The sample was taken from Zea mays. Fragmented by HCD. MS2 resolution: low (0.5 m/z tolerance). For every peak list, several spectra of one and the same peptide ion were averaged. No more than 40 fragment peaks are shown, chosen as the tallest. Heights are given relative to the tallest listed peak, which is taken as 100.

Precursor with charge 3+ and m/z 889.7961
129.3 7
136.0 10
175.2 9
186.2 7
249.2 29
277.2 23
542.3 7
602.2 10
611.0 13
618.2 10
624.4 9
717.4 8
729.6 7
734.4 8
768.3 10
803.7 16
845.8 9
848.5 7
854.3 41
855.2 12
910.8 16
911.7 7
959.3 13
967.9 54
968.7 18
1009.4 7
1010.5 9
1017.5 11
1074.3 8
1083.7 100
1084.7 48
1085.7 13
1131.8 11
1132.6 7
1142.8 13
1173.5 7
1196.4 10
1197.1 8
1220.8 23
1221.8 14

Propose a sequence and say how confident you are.
FEEDNVNITANSLHPGSIITNLLR - 99%

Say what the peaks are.
m/z 175.2: y1
m/z 729.6: y6
m/z 1083.7: y10
m/z 542.3: y10^2+
m/z 1220.8: y11
m/z 611.0: y11^2+
m/z 768.3: y14^2+
m/z 803.7: y15^2+
m/z 854.3: y16^2+
m/z 910.8: y17^2+
m/z 967.9: y18^2+
m/z 1074.3: y20^2+
m/z 1131.8: y21^2+
m/z 1196.4: y22^2+
m/z 277.2: b2
m/z 734.4: b6
m/z 848.5: b7
m/z 624.4: b11^2+
m/z 618.2: b5-NH3
m/z 717.4: b6-NH3
m/z 249.2: a2
m/z 1017.5: y19^2+ or b19-H2O^2+
m/z 1084.7: y10 M+1
m/z 1221.8: y11 M+1

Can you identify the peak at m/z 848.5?
The annotation at m/z 848.5 is b7, which stands for the first 7 residues (FEEDNVN), charge 1+.

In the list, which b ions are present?
b2, b6, b7 and b11.

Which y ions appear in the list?
y1, y6, y10, y11, y14, y15, y16, y17, y18, y20, y21 and y22.

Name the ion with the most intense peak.
The peak at m/z 1083.7 is assigned to y10, which represents the last 10 residues (PGSIITNLLR), charge 1+.